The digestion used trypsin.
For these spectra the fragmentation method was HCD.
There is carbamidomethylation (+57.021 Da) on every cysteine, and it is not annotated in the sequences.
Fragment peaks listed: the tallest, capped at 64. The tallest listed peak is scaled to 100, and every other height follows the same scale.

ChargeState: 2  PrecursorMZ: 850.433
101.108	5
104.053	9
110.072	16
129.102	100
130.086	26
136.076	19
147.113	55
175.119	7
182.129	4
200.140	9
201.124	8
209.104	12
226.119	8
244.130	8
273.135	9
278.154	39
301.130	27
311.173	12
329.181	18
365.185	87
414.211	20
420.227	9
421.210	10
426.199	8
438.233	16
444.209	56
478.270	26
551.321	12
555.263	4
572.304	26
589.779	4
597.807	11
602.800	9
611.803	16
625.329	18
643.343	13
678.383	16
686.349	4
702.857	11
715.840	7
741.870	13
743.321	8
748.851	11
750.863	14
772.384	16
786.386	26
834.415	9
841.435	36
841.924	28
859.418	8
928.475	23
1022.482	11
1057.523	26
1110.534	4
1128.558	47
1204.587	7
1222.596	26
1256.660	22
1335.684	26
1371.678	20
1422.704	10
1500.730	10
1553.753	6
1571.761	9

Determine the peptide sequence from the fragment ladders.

The precursor's neutral mass is 1698.851 Da, given m/z 850.433 and charge 2+.

Beginning at water plus a proton (19.018), read the y ions from the C-terminus:
y1 147.113: +128.095 = K
y2 278.154: +131.041 = M
y3 365.185: +87.031 = S
y4 478.270: +113.085 = L/I
y6 678.383: +200.113 = tentatively L/I + S, or T + V, order unknown
y7 841.435: +163.052 = Y
y8 928.475: +87.040 = S
y9 1057.523: +129.048 = E
y10 1128.558: +71.035 = A
y11 1256.660: +128.102 = K
y12 1371.678: +115.018 = D
y13 1500.730: +129.052 = perhaps E
y14 1571.761: +71.031 = A
Delta mass, final y ion to intact peptide (MH+): 128.10 = K

The b ions, taken from the N-terminus, build up from a proton (1.007):
b2 200.140: +199.133 = tentatively A + K, order unknown
b3 329.181: +129.041 = perhaps E
b4 444.209: +115.028 = D
b5 572.304: +128.095 = K
b6 643.343: +71.039 = A
b7 772.384: +129.041 = E
b8 859.418: +87.034 = S
b9 1022.482: +163.064 = Y
b11 1222.596: +200.114 = tentatively L/I + S, or T + V, order unknown
b12 1335.684: +113.088 = L/I
b13 1422.704: +87.020 = S
b14 1553.753: +131.049 = M
Whole peptide (MH+, less water) minus the last b ion: 128.10 = K

From these steps alone: KA[129.041]DKAESY[200.114]LSMK. Leu and Ile weigh the same, so both are written L.

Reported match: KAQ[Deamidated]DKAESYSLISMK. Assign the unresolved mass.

Gap 129.041 -> Q[Deamidated] (129.043)
Gap 200.114 -> SL (200.116)
The whole peptide comes to 1698.850 Da, against 1698.851 measured.

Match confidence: 0.99
Peak identities:
129.102 y1-H2O
365.185 y3
444.209 b4
147.113 y1
1128.558 y10
278.154 y2
841.435 y7
841.924 parent-NH3^2+
572.304 b5
1222.596 b11
130.086 y1-NH3
478.270 y4
1057.523 y9
786.386 y14^2+
1335.684 b12
928.475 y8
1256.660 y11
1371.678 y12
136.076 Y immonium
625.329 b6-H2O
329.181 b3
611.803 b11^2+
678.383 y6
772.384 b7
750.863 y13^2+
643.343 b6
741.870 y13-H2O^2+
311.173 b3-H2O
1022.482 b9
702.857 b13-H2O^2+
421.210 b8-H2O^2+
1422.704 b13
1500.730 y13
104.053 M immonium
200.140 b2
602.800 b11-H2O^2+
1571.761 y14
426.199 b4-H2O
859.418 b8
244.130 int. DK
201.124 int. SL
1204.587 b11-H2O
1553.753 b14
101.108 a1
1110.534 y10-H2O
555.263 b10^2+
182.129 b2-H2O
686.349 y12^2+